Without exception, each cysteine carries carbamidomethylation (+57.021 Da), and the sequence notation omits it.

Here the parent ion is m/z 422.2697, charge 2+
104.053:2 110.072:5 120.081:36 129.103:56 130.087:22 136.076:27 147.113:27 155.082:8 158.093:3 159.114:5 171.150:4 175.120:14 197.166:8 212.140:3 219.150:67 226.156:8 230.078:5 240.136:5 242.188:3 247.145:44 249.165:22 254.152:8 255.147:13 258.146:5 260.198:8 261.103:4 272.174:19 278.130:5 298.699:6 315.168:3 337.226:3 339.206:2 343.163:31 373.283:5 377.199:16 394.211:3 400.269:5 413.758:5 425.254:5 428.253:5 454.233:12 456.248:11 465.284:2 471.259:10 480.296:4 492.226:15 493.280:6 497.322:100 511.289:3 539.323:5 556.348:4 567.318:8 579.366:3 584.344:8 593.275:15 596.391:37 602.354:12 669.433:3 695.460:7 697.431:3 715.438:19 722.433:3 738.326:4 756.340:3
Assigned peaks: y1-H2O 129.103; y1 147.113; y1-NH3 130.087; y6 715.438; b4-NH3 454.233; y5 602.354; b4 471.259; b5 584.344; y2 260.198; b5-NH3 567.318; p-NH3++ 413.758; y3 373.283; a5 556.348; b2 242.188; b6 697.431; a6 669.433; b3-NH3 339.206
Suggested sequence: KLNDLIK
ID confidence: 65%
Other possibilities: other (confidence 35%)

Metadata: The biological material was derived from Zalophus californianus. Conditions of this sample: material: cerebrospinal fluid; setting: stranded animals in rehabilitation, collected post-mortem. Digest: trypsin. The mass spectrometer used for acquisition was Orbitrap Fusion Lumos.